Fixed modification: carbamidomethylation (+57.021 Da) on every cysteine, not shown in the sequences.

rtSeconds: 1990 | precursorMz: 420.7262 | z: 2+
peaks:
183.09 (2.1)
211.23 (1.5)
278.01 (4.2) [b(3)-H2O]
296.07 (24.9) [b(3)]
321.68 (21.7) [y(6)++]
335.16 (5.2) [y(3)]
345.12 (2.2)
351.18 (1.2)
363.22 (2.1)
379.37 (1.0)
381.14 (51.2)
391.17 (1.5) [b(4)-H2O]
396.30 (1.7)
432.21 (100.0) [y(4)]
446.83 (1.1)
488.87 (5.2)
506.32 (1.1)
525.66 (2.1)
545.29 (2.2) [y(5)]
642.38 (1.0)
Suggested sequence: [-17.0265]-QSPLPSTK
How sure: confident, 99%
Runners-up: none close
Elemental formula: C37H61N9O13; Monoisotopic mass: 839.4389 Da; Error: -1.2 ppm; Share of listed intensity explained: 68%; Bond coverage: 4 of 7; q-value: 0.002; Observed mass: 839.438 Da; Residues the ladder does not order: Q1-S2, S6-K8

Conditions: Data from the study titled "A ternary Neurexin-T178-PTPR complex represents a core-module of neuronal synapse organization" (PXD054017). Species in the dataset: Mus musculus and Rattus norvegicus. Sample conditions: material: brain membrane fraction; treatment: affinity purification with anti-NXPH3; method: Orbitrap Elite, CID top10. Protein cleavage by trypsin. Fragmentation method: CID. Fragment tolerance: 0.5 m/z.